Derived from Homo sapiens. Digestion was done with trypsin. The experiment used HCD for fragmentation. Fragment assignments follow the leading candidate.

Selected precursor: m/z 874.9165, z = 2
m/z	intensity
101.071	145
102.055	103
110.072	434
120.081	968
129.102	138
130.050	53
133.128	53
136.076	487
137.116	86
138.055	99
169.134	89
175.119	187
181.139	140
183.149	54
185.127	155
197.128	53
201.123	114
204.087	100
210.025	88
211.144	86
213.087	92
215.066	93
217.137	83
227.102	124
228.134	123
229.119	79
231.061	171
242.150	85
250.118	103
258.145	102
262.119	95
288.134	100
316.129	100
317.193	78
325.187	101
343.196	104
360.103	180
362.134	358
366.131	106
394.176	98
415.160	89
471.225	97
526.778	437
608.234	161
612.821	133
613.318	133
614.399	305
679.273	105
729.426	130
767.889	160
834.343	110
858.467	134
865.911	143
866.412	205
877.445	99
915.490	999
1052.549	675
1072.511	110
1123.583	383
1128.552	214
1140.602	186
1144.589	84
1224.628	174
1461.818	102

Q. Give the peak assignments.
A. 175.119 y_1 | 317.193 y_3 | 614.399 y_6 | 729.426 y_7 | 858.467 y_8 | 915.490 y_9 | 1052.549 y_10 | 526.778 y_10++ | 1123.583 y_11 | 1224.628 y_12 | 612.821 y_12++ | 767.889 y_14++ | 215.066 b_2 | 362.134 b_3 | 834.343 b_7 | 608.234 b_5-H2O | 679.273 b_6-H2O | 865.911 prec-H2O++ | 185.127 internal AL | 102.055 imm(E) | 110.072 imm(H) | 120.081 imm(F) | 136.076 imm(Y) | 613.318 y_12++ 13C | 866.412 prec-H2O++ 13C

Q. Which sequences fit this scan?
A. [+42.0106]-GDFYTAHGEDALLAAR - 0.99

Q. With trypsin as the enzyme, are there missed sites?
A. None were missed.

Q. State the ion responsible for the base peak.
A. The ion observed at m/z 915.490 is y_9. It represents the last 9 residues (GEDALLAAR), charge 1+.

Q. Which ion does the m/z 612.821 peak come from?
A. m/z 612.821 is labelled y_12++, which refers to the last 12 residues (TAHGEDALLAAR), charge 2+.